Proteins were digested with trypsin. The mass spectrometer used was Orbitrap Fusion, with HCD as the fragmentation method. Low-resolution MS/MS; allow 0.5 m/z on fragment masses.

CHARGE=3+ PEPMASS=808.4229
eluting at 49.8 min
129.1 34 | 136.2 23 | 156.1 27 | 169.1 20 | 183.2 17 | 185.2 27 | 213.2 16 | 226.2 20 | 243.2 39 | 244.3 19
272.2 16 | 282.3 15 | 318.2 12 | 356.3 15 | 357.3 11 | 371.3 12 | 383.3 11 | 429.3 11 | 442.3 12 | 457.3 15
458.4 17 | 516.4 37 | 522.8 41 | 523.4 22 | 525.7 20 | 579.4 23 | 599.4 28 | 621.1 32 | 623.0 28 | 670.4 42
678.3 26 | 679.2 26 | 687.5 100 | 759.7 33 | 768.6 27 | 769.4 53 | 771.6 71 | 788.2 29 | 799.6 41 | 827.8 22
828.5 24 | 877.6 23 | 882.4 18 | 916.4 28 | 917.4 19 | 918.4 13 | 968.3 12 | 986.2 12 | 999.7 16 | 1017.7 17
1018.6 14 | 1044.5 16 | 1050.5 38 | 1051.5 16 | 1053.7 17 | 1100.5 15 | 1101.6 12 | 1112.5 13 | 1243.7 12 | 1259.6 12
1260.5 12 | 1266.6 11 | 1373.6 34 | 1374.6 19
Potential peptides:
1. YELHHHVQITDPAIVAAATLSH 99%
Elemental formula: C109H167N31O32 | Precursor error: +3.1 ppm | Bonds covered: 13 of 21 | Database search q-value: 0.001 | Observed mass: 2422.247 Da | Cleavage: one end was not made by the enzyme
Marked peaks: 156.1 -> y1, 243.2 -> y2, 272.2 -> b4++, 356.3 -> y3, 457.3 -> y4, 522.8 -> b8++, 579.4 -> b9++, 599.4 -> y6, 670.4 -> y7, 678.3 -> b11-H2O++, 687.5 -> b11++, 769.4 -> y8, 771.6 -> b13++, 877.6 -> b15++, 882.4 -> y9, 916.4 -> b7, 917.4 -> b7 isotope, 1044.5 -> b8, 1050.5 -> y11, 1051.5 -> y11 isotope, 1266.6 -> y13, 1373.6 -> b11, 1374.6 -> b11 isotope